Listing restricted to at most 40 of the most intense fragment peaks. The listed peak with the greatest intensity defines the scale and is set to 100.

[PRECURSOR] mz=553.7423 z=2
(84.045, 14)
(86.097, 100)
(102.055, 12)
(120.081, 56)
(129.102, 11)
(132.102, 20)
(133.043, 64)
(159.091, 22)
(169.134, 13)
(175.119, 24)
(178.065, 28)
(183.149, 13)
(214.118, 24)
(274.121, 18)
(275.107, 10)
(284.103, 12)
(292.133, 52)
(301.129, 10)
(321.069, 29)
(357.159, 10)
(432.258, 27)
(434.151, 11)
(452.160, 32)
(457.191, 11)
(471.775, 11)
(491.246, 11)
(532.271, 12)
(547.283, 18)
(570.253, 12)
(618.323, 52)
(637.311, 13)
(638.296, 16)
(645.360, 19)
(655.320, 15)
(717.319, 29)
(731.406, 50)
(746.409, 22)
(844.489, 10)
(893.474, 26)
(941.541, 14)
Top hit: WNTGPVC[+57.0215]C[+57.0215]L
Probability correct: 0.99
Elemental formula: C47H71N13O14S2
Precursor error: +1.4 ppm
Explained intensity: 41%
Bond coverage: 4 of 8
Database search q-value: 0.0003
Source protein: SSD domain-containing protein (SMACR_00676, A0A8S8ZV52)
Location: 79-87
Residues the ladder does not order: W1-N2, T3-V6
Peak assignments: L/I immonium 86.097, y1 132.102, C(cam) immonium 133.043, W immonium 159.091, y2-H2O 274.121, b2-NH3 284.103, y2 292.133, b2 301.129, int. PVC[+57.0215] 357.159, y3-H2O 434.151, y3 452.160, b6-H2O 637.311, b6-NH3 638.296, b6 655.320

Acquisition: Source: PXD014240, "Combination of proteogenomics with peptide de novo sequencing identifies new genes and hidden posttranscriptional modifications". Derived from Sordaria macrospora. Recorded for this sample: strain: R19027 (wild type); genotype: wild type; genome: PRJNA391581; material: mycelium; time: 7 days; medium: BMM liquid medium; method: trypsin digestion, pH 8. For digestion, trypsin was used.